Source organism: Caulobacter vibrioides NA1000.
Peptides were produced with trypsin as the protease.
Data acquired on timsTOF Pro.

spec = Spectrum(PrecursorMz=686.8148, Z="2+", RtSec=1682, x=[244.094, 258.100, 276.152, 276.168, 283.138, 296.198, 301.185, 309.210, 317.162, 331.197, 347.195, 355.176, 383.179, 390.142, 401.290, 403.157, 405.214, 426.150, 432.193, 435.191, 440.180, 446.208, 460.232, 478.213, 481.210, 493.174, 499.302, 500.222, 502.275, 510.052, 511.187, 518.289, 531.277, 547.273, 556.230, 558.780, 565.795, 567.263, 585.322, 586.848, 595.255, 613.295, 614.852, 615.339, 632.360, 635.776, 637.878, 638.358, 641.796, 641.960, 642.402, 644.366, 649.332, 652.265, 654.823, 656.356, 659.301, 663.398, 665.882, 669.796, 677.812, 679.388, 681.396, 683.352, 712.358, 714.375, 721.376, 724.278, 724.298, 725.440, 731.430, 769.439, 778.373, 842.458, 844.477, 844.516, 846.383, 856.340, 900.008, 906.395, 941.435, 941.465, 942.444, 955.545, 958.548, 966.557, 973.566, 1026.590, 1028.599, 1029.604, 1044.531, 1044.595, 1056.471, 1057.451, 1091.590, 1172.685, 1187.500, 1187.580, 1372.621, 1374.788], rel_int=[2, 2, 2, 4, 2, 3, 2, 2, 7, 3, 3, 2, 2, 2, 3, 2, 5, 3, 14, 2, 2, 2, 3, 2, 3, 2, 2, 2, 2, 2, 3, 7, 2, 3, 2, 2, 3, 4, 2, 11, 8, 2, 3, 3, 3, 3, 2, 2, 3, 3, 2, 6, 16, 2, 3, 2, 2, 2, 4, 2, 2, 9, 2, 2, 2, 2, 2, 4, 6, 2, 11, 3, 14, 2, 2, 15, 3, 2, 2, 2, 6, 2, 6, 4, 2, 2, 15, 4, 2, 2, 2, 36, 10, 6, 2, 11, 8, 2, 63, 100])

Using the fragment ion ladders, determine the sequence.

With m/z 686.8148 and charge 2+, the precursor has a neutral mass of 1371.615 Da.

The y ions, taken from the C-terminus, build up from water plus a proton (19.018):
y2 276.168: +257.150 = a gap that may be E + K, or R + T (this step gives no order)
y3 405.214: +129.046 = E
y4 518.289: +113.075 = L/I
y5 649.332: +131.043 = M
y6 778.373: +129.041 = E
y7 941.435: +163.062 = Y
y8 1056.471: +115.036 = D
y9 1187.500: +131.029 = M
From the final y ion to the whole peptide (MH+): 185.12 = a gap that may be G + K (this step gives no order)

From a start of one proton (1.007), the b ions read from the N-terminal end:
b? 317.162: +316.155 = unidentified residues
b? 432.193: +115.031 = D
b? 595.255: +163.062 = Y
b? 724.298: +129.043 = E

Result: [gap 185.12]MDYEMLE[gap 257.150], incomplete where a mass is shown. I and L are not distinguished.

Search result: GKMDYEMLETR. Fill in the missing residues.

The gap of 185.12 is GK, calculated 185.116.
The gap of 257.150 is TR, calculated 257.149.
Peptide mass: 1371.616 Da (calculated).

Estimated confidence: secure
Identified fragments: 1372.621 precursor+ | 649.332 y5+ | 778.373 y6+ | 432.193 b4+ | 1056.471 y8+ | 595.255 b5+ | 1187.500 y9+ | 518.289 y4+ | 317.162 b3+ | 942.444 y7+ isotope | 941.435 y7+ | 724.298 b6+ | 405.214 y3+ | 567.263 a5+ | 276.168 y2+ | 677.812 precursor-H2O++